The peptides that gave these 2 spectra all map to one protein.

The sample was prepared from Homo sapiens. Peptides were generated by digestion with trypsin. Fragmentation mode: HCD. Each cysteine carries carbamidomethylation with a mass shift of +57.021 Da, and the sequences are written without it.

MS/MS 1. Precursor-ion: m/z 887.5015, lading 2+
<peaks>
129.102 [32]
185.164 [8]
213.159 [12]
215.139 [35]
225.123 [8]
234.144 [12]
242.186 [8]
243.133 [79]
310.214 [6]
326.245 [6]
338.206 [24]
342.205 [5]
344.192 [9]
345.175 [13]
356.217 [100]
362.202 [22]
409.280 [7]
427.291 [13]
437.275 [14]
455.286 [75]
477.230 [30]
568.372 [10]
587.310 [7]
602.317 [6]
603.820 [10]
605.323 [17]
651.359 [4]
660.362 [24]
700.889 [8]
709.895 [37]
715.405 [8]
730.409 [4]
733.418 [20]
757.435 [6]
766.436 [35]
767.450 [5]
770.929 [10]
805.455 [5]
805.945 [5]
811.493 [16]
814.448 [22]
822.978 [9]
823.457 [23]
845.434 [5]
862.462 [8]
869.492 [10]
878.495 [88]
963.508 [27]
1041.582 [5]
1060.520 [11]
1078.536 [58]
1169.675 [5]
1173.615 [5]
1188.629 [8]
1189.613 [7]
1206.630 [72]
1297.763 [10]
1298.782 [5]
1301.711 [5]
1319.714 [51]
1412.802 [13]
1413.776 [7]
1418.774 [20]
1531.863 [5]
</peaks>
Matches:
- EIIVIKDTEKKDQSK | 99%
Ion assignments: y1-H2O at 129.102, internal-IV-CO at 185.164, internal-IV at 213.159, a2 at 215.139, b2-H2O at 225.123, y2 at 234.144, internal-IK at 242.186, b2 at 243.133, internal-IIV at 326.245, b3-H2O at 338.206, y3-H2O at 344.192, y3-NH3 at 345.175, b3 at 356.217, y3 at 362.202, a4 at 427.291, b4-H2O at 437.275, b4 at 455.286, y4 at 477.230, b5 at 568.372, y5-H2O at 587.310, y10++ at 603.820, y5 at 605.323, y11-H2O++ at 651.359, y11++ at 660.362, y12-H2O++ at 700.889, y12++ at 709.895, y6-H2O at 715.405, y6 at 733.418, y13-H2O++ at 757.435, y13++ at 766.436, b13++ at 770.929, b7 at 811.493, b14++ at 814.448, y14++ at 822.978, y7-NH3 at 845.434, y7 at 862.462, precursor-H2O++ at 878.495, y8 at 963.508, b9 at 1041.582, y9-H2O at 1060.520, y9 at 1078.536, b10 at 1169.675, y10-H2O at 1188.629, y10-NH3 at 1189.613, y10 at 1206.630, b11 at 1297.763, y11-H2O at 1301.711, y11 at 1319.714, b12 at 1412.802, y12 at 1418.774, y13 at 1531.863

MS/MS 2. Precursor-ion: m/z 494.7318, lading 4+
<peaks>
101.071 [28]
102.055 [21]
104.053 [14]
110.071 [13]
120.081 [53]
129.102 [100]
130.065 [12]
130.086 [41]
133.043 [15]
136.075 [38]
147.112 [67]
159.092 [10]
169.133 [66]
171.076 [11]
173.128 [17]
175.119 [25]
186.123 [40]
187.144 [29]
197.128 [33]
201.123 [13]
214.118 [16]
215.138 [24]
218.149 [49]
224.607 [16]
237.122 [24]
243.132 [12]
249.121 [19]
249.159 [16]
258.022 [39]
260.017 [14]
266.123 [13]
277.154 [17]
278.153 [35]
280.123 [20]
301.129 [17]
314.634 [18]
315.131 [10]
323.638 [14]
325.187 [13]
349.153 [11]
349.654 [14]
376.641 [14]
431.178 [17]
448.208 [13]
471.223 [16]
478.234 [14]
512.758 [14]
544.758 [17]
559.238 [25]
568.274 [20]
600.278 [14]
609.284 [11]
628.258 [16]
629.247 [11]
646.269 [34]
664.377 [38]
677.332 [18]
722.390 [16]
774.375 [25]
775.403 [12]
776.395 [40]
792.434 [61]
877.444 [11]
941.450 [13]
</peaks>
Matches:
- CRNQSLEFSTM(ox)KAEMK | 99%
Ion assignments: imm. Q at 101.071, imm. E at 102.055, imm. M at 104.053, imm. F at 120.081, y1-H2O at 129.102, y1-NH3 at 130.086, a1 at 133.043, y1 at 147.112, y2 at 278.153, b4++ at 280.123, b5-H2O++ at 314.634, b5-NH3++ at 315.131, b5++ at 323.638, b3 at 431.178, y8++ at 471.223, y4 at 478.234, y9-CH4SO++ at 512.758, y9++ at 544.758, b4 at 559.238, y10-H2O++ at 600.278, y10++ at 609.284, b5-H2O at 628.258, b5-NH3 at 629.247, b5 at 646.269, y8-CH4SO at 877.444, y8 at 941.450

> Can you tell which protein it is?
A-kinase anchor protein 4 (AKAP4, Q5JQC9).

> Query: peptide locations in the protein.
EIIVIKDTEKKDQSK (78-92), CRNQSLEFSTMKAEMK (460-475).

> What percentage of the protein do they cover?
A total of 31 of 854 residues (4%).